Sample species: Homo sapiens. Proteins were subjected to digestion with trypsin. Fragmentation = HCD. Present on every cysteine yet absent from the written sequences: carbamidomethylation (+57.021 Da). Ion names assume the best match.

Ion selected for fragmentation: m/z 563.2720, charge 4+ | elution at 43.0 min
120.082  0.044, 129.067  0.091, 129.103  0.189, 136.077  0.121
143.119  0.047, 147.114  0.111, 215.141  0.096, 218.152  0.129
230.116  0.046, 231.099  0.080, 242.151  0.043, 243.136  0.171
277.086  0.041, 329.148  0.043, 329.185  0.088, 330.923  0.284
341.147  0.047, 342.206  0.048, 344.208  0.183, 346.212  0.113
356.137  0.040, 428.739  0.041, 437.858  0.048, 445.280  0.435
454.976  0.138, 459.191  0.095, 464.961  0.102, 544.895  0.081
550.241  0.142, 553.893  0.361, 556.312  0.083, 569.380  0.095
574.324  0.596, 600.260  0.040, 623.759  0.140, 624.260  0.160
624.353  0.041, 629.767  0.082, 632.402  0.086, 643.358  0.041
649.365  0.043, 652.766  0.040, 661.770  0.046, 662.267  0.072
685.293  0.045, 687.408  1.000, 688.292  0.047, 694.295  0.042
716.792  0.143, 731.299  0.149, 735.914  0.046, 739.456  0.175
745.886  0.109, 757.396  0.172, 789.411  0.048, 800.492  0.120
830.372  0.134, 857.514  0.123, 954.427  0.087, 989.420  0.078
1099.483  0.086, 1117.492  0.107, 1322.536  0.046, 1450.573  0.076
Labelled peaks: 147.11: y1 | 218.15: y2 | 346.21: y3 | 445.28: y4 | 574.32: y5 | 687.41: y6 | 344.21: y6++ | 800.49: y7 | 857.51: y8 | 129.07: b2 | 230.12: b3 | 954.43: b9 | 1117.49: b10 | 129.10: y1-H2O | 329.19: y3-NH3 | 556.31: y5-H2O | 341.15: b4-H2O | 1099.48: b10-H2O | 550.24: b10-H2O++ | 623.76: b11-H2O++ | 716.79: b13-H2O++ | 215.14: int(LT) | 231.10: int(TE) | 243.14: int(EL) | 277.09: int(M(ox)E) | 342.21: int(LEV) | 136.08: immonium Y | 624.26: b11-H2O++ iso1
Top hit: GATELTHEDYM(ox)EGILEVQAK (0.99)
Modifications: oxidation on M11
Chemical formula: C96H152N24O36S
Monoisotopic mass: 2249.0522 Da
Error: +3.0 ppm
Share of listed intensity explained: 60%
Bond coverage: 12 of 19
Observed mass: 2249.059 Da